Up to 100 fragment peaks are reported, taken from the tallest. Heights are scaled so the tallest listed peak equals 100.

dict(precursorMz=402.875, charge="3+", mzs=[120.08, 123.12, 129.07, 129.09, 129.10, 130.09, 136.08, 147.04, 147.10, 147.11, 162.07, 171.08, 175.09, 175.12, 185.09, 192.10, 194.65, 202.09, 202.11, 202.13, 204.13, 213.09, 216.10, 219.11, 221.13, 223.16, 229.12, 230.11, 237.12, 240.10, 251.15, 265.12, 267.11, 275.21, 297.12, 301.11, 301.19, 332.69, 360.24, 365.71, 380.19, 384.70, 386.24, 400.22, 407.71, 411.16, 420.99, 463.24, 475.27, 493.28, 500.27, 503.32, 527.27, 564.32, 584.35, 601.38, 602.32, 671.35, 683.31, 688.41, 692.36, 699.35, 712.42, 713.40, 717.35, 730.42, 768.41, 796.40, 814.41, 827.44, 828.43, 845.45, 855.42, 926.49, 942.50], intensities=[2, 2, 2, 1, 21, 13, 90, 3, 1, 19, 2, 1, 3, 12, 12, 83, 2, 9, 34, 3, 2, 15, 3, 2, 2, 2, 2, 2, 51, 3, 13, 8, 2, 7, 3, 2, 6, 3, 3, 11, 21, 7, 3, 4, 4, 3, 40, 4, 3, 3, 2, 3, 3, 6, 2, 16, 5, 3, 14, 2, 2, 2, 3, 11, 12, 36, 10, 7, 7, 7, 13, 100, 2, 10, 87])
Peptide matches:
1. YTPDEARNLK (confidence 0.99)
Modified residues: none | Chemical formula: C52H83N15O18 | Calculated monoisotopic mass: 1205.6041 Da | Intensity explained: 57% | Cleavages seen: 5 of 9 | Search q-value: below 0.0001 | Species: Spodoptera frugiperda | Neutral mass: 1205.603 Da | Order not fixed by the main ion series: Y1-T2, A6-L9
Labelled peaks: 129.10 = y1-H2O, 130.09 = y1-NH3, 136.08 = imm. Y, 147.11 = y1, 185.09 = int(PD-CO), 213.09 = int(PD), 237.12 = a2, 265.12 = b2, 301.19 = y5^2, 365.71 = y6^2, 463.24 = y8-NH3^2, 584.35 = y5-NH3, 601.38 = y5, 683.31 = int(PDEARN), 712.42 = y6-H2O, 713.40 = y6-NH3, 730.42 = y6, 827.44 = y7-H2O, 845.45 = y7, 942.50 = y8

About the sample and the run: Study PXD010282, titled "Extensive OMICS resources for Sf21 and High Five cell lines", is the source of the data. The study's record names Spodoptera frugiperda and Trichoplusia ni. Recorded for this sample: strain: High Five; material: cells; extract: tryptic peptides, high pH reversed-phase prefractionated; method: MaxQuant Andromeda peak list, HCD FTMS. The digest was prepared with trypsin. Processing: isotope clusters collapsed and converted to charge 1; other peaks left as measured.